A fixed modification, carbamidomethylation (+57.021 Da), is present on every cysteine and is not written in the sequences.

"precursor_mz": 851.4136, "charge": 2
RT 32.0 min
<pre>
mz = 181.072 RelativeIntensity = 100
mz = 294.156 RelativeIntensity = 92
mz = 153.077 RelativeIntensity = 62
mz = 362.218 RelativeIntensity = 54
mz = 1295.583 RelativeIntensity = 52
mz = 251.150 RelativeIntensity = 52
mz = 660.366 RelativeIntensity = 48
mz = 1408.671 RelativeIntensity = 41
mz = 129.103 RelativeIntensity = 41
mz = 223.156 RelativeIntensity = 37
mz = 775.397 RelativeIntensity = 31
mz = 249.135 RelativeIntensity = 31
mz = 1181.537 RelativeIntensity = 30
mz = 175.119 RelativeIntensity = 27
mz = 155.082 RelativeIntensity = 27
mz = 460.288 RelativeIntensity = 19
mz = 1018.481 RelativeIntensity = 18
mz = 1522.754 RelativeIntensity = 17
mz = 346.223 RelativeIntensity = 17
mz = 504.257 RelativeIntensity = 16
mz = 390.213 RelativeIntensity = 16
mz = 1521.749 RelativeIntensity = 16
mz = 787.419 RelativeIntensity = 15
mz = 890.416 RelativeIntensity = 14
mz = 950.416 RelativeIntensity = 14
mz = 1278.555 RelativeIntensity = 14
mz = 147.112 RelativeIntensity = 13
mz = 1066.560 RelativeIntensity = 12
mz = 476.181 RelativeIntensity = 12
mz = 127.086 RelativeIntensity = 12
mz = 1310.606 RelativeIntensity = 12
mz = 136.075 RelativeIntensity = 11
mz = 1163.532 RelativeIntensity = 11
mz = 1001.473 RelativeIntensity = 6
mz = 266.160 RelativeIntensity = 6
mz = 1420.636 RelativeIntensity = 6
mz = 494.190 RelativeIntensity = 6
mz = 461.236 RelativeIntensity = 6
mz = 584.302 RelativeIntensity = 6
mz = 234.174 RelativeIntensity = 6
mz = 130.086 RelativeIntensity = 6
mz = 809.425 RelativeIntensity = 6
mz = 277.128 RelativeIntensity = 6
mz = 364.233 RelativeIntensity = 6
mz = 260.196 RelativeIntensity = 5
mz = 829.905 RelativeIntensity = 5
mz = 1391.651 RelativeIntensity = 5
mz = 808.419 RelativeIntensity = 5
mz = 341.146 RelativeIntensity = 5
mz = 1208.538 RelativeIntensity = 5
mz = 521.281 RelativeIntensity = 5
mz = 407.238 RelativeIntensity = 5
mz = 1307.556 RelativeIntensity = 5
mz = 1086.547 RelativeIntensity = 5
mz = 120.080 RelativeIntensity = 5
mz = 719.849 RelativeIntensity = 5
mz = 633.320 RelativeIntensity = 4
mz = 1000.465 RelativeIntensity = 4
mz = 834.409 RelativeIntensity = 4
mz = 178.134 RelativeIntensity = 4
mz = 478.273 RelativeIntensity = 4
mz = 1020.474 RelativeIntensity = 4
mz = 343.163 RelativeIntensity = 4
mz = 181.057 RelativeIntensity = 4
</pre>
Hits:
#1 [+43.0058]-HLINYQDDAELATR, firm
Molecular formula: C72H112N22O26; Calculated mass: 1700.8118 Da; Precursor error: +0.5 ppm; Bond coverage: 10 of 13; From protein: Junction plakoglobin (JUP, P14923); Protein positions: 129-142; Order not fixed by the main ion series: A9-E10, L11-T13
Explained peaks: 136.075 -> imm. Y; 153.077 -> a1; 175.119 -> y1; 181.072 -> b1; 266.160 -> a2; 294.156 -> b2; 407.238 -> b3; 460.288 -> y4; 504.257 -> b4-17; 521.281 -> b4; 660.366 -> y6; 775.397 -> y7; 890.416 -> y8; 1000.465 -> y9-18; 1018.481 -> y9; 1163.532 -> y10-18; 1181.537 -> y10; 1278.555 -> y11-17; 1295.583 -> y11; 1391.651 -> y12-17; 1408.671 -> y12; 1521.749 -> y13; 1522.754 -> y13+i

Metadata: Species: Homo sapiens. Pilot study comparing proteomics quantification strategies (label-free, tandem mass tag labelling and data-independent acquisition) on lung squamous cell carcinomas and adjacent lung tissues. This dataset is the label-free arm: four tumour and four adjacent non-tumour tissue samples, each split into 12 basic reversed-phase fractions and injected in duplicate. Conditions of this sample: material: lung tissue; clinical group: lung squamous cell carcinoma tumor; method: label-free LC-MS/MS, Q Exactive, basic reversed-phase fractionation; fraction: bRPLC fraction 04. Fragmentation: HCD.